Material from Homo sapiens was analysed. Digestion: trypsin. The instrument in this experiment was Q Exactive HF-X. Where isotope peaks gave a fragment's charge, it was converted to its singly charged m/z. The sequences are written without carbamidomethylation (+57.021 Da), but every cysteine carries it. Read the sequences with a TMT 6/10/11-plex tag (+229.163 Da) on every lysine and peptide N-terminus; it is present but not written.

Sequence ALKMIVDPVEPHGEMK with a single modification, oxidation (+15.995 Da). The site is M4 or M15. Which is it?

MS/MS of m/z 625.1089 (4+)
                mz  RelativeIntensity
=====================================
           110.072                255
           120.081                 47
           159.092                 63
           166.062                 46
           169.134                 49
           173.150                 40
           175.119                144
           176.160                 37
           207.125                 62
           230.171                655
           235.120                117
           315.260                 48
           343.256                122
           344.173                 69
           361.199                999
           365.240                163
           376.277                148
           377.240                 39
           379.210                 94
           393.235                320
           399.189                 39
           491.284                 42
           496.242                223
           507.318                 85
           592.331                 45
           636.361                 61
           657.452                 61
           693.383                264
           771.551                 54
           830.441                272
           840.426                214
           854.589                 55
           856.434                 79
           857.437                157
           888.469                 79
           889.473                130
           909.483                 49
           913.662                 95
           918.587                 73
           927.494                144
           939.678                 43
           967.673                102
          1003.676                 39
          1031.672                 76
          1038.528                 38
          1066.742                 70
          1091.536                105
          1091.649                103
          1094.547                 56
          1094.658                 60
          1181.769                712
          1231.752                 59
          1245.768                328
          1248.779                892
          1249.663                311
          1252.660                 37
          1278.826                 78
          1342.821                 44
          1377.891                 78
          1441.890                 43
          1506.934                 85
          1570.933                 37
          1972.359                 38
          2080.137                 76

The peptide is ALKM[Oxidation]IVDPVEPHGEMK; the site is M4. Agreement with y4 at 693.383, y5 at 830.441 and b7 at 1245.768 is found for M4 but not for M15.

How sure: near certain
Ion assignments: 376.28 (y1), 507.32 (y2), 636.36 (y3), 693.38 (y4), 830.44 (y5), 927.49 (y6), 1252.66 (y9), 771.55 (b3), 918.59 (b4), 1031.67 (b5), 1245.77 (b7), 1342.82 (b8), 1441.89 (b9), 1570.93 (b10), 909.48 (y6-H2O), 1038.53 (y7-H2O), 854.59 (b4-CH4SO), 967.67 (b5-CH4SO), 1066.74 (b6-CH4SO), 1181.77 (b7-CH4SO), 1278.83 (b8-CH4SO), 1377.89 (b9-CH4SO), 1506.93 (b10-CH4SO), 1003.68 (a5), 110.07 (imm(H)), 230.17 (tag ion)